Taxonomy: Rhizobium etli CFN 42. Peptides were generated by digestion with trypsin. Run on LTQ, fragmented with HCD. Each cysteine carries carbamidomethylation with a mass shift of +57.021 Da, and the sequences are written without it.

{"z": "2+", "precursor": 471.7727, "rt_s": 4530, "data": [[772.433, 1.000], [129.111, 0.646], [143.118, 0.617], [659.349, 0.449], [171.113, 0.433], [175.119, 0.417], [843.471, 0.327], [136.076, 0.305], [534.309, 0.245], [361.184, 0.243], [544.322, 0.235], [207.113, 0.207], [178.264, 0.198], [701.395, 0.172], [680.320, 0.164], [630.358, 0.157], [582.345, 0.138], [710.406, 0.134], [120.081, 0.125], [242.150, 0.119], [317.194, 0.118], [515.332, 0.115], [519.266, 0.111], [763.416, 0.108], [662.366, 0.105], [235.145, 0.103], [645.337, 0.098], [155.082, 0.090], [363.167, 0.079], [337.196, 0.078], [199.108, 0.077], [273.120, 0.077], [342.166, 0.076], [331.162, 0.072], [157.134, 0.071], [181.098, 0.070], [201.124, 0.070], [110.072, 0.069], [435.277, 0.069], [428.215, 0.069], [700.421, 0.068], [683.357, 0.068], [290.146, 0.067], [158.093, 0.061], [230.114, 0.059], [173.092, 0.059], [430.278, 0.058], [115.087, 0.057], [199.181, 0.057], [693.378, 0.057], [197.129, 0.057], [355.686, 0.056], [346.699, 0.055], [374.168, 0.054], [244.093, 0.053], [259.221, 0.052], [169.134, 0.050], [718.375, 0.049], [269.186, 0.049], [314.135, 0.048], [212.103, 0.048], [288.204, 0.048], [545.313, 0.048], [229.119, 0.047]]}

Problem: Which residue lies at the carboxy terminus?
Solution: Arginine, symbol R.

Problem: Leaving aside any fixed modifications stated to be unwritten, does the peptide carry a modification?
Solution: Modifications to report: none.

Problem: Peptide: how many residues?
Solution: Length: 9 residues.

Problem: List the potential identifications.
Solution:
* VALDNLAAR (firm, 99%)

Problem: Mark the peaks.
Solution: 772.43 y7; 143.12 a2; 659.35 y6; 171.11 b2; 175.12 y1; 843.47 y8; 544.32 y5; 317.19 y3; 158.09 y1-NH3; 430.28 y4